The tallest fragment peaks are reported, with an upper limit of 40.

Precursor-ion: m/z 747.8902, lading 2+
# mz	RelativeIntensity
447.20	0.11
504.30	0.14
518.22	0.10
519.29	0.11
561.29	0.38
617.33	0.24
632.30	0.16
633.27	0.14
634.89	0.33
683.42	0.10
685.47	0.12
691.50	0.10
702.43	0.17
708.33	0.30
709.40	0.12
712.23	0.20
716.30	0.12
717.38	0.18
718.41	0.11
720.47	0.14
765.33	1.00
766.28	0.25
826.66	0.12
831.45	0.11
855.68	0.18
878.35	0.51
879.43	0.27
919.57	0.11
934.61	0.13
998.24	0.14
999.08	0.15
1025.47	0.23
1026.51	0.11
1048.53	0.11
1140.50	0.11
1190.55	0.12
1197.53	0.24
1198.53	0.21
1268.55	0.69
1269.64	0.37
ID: LIAGDFLGFNWNK, 99%
PTMs: none
Chemical formula: C72H103N17O18
Calculated monoisotopic mass: 1493.7667 Da
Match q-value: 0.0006
Precursor neutral mass: 1493.766 Da
Order not fixed by the main ion series: W11-K13
Interpreted peaks:
447.20,y3
561.29,y4
617.33,b6
634.89,y11²⁺
691.50,y12²⁺
702.43,a7
708.33,y5
709.40,y5 isotope
765.33,y6
766.28,y6 isotope
878.35,y7
879.43,y7 isotope
934.61,b9
1025.47,y8
1026.51,y8 isotope
1048.53,b10
1140.50,y9
1197.53,y10
1198.53,y10 isotope
1268.55,y11
1269.64,y11 isotope

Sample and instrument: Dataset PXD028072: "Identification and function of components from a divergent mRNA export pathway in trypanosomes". Sample: Trypanosoma cruzi Dm28c. Recorded for this sample: strain: Dm28c; treatment: pull-down bait TcSub2. The digestion used trypsin. Analysis was carried out on LTQ Orbitrap XL ETD. Expect fragment mass errors of up to 0.5 m/z.